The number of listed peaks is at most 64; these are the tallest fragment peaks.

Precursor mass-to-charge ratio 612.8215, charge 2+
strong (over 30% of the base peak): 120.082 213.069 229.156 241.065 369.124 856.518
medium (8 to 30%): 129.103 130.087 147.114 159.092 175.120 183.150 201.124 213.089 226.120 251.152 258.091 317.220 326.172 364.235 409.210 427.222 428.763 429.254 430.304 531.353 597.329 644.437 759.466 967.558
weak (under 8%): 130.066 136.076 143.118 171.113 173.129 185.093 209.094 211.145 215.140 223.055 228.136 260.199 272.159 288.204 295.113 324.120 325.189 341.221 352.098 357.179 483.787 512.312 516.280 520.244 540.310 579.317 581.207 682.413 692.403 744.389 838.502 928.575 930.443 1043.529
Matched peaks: y1-H2O 129.103, y1-NH3 130.087, int LG-CO 143.118, y1 147.114, int LG 171.113, int PD-CO 185.093, a2 213.069, int PD 213.089, int LT 215.140, b2-H2O 223.055, int PQ 226.120, b2 241.065, y2 260.199, y3 317.220, int PDL 326.172, b3-NH3 352.098, b3 369.124, int PDLT 427.222, y8^2 428.763, y4 430.304, y9-H2O^2 483.787, y5 531.353, b5 581.207, int PDLTLG 597.329, y6 644.437, y7 759.466, y8-H2O 838.502, y8 856.518, y9-NH3 967.558
Leading candidate: C(pyrocam)PQPDLTLGLK
Est. probability: 0.75
Precursor neutral mass: 1223.628 Da

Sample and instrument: The biological source of the sample is Arabidopsis thaliana. Conditions of this sample: strain: Col-0; genotype: wild type; material: seedlings (cotyledons); treatment: lincomycin; time: 6 days after sowing; extract: soluble protein fraction. Digestion: trypsin. The peptides were measured on Q Exactive.